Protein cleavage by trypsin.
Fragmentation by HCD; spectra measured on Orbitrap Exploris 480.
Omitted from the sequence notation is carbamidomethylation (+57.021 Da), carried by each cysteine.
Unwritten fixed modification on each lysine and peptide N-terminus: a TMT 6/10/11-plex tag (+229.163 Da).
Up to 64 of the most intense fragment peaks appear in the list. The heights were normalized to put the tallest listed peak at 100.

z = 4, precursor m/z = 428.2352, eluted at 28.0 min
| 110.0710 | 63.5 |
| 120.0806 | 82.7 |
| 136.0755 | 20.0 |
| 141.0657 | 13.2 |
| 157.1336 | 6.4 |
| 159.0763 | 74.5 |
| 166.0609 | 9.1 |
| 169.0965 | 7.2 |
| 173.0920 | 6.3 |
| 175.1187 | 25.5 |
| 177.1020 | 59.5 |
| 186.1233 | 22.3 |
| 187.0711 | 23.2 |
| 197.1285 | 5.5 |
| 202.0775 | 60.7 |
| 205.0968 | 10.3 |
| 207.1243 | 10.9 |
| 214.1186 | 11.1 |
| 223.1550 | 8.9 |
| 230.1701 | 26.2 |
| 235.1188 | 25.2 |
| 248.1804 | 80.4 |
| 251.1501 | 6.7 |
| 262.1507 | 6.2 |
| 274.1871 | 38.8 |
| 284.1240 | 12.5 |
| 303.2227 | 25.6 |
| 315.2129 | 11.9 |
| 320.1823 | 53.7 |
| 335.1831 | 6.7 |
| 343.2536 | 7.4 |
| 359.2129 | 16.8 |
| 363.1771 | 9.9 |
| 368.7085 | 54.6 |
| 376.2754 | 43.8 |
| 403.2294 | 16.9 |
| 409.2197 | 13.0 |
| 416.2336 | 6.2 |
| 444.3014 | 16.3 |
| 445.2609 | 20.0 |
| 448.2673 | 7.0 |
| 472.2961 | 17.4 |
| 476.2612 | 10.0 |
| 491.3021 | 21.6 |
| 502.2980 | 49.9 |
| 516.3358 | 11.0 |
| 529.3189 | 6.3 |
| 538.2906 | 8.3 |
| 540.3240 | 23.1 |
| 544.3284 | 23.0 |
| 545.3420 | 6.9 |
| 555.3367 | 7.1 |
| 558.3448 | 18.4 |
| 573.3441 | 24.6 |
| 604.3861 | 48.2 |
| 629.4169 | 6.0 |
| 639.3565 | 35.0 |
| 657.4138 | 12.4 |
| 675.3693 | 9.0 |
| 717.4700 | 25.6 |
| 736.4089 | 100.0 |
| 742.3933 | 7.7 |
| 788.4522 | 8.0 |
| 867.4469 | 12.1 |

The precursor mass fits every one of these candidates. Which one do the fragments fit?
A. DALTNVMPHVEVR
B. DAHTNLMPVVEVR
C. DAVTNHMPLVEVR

Choice A, DALTNVMPHVEVR. Series b and y, matched ions: 11 for A, 5 for B and 6 for C.

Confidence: very strong, 99%
Assignments: immonium H 110.0710, y1 175.1187, intact tag 230.1701, y2 274.1871, y5^2+ 320.1823, y6^2+ 368.7085, y3 403.2294, b2 416.2336, y4 502.2980, b3 529.3189, y5 639.3565, y6 736.4089, y7 867.4469